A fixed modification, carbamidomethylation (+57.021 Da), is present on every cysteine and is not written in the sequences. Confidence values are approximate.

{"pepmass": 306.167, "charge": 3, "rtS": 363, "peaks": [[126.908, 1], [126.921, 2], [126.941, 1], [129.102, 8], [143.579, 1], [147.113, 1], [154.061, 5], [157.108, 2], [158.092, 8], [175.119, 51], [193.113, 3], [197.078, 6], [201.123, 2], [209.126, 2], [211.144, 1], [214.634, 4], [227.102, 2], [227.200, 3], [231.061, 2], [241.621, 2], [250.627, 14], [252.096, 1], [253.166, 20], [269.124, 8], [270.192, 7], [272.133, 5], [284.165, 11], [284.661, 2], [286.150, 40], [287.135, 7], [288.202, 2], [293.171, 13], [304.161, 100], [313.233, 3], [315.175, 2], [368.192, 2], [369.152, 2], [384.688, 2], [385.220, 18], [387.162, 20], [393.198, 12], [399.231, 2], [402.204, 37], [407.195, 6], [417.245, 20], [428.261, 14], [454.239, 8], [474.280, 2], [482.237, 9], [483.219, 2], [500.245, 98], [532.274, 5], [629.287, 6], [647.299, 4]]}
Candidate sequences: no peptide assigned
Observed mass: 915.479 Da

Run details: Protease used: trypsin. The fragments were produced by HCD.